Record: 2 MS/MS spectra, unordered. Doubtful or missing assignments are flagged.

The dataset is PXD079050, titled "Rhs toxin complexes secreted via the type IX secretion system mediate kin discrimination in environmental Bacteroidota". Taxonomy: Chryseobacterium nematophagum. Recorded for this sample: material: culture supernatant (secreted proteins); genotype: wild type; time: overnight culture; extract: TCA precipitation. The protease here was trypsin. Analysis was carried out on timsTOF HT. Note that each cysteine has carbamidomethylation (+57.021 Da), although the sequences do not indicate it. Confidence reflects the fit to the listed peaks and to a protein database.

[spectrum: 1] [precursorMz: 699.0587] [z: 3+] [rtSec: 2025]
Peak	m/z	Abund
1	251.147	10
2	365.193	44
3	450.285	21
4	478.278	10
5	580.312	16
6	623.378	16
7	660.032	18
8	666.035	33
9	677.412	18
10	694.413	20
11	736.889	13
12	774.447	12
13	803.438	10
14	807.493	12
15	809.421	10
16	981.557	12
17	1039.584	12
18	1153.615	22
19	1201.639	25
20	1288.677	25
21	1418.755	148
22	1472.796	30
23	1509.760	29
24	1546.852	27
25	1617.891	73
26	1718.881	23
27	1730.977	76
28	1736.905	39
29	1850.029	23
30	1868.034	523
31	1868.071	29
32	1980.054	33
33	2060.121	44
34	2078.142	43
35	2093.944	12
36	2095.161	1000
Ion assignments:
- 623.378: y_5
- 694.413: y_6 +A
- 807.493: y_7 +I
- 981.557: y_9 +SS
- 1153.615: y_11 +DG
- 1418.755: y_14 +PPA
- 1546.852: y_15 +K
- 1617.891: y_16 +A
- 1730.977: y_17 +I
- 1868.034: y_18 +H
- 666.035: y_19+++ +Q
- 365.193: b_3 +VQH
- 478.278: b_4 +I
- 677.412: b_6 +AK
- 1201.639: b_12
- 1288.677: b_13 +S
- 1472.796: b_15 +IA
- 736.889: b_15++
- 1736.905: b_17 +YT
- 1850.029: y_18-H2O
- 1039.584: b_10-H2O
- 809.421: b_16-H2O++
- 1718.881: b_17-H2O
- 450.285: a_4
- 2095.161: precursor
Match: VQHIAKPPADGSSIAYTLVK
Assignment confidence: medium, 75%
Other contenders: none of these (very low, 25%)

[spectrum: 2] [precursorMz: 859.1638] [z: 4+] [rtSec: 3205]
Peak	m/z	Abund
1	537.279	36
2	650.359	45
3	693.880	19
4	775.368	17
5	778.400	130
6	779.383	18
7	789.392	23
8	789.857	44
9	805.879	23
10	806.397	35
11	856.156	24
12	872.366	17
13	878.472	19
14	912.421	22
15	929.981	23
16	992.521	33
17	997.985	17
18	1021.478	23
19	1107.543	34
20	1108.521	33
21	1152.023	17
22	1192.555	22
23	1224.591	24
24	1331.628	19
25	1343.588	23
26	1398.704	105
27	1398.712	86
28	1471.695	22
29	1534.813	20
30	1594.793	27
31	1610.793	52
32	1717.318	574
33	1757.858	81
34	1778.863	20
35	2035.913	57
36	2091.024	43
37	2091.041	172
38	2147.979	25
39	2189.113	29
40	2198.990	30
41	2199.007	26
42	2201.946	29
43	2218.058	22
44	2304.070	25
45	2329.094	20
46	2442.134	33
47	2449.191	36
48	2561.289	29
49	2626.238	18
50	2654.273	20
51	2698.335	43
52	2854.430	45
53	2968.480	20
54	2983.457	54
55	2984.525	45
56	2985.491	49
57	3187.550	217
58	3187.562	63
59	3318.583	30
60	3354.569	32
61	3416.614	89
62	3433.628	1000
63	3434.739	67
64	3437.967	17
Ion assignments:
- 537.279: y_4
- 650.359: y_5 +L
- 878.472: y_7 +VE
- 992.521: y_8 +N
- 1107.543: y_9 +D
- 1398.704: y_11 +YK
- 1610.793: y_13 +PD
- 805.879: y_13++
- 1757.858: y_14 +F
- 2091.024: y_17 +PHV
- 778.400: y_19+++ +IE
- 1224.591: y_20++ +D
- 2561.289: y_21 +L
- 2698.335: y_22 +H
- 2854.430: y_24 +GV
- 2983.457: y_25 +E
- 3187.550: y_27 +GF
- 3318.583: y_28 +M
- 1343.588: b_12
- 912.421: b_16++
- 2035.913: b_18 +PD
- 2198.990: b_19 +Y
- 2442.134: b_21 +KD
- 1717.318: precursor++
- 3433.628: precursor
Match: N[Deamidated]MGFEGVHLDIEPHVFPDYKDNVELYAQR
Assignment confidence: medium, 80%
Other contenders: NMGFEGVHLDIEPHVFPDYKDNVELYAQR selected as M+1 (very low, 5%); none of these (very low, 15%)
A deamidated peptide is hard to tell from a heavier isotope of the unmodified one.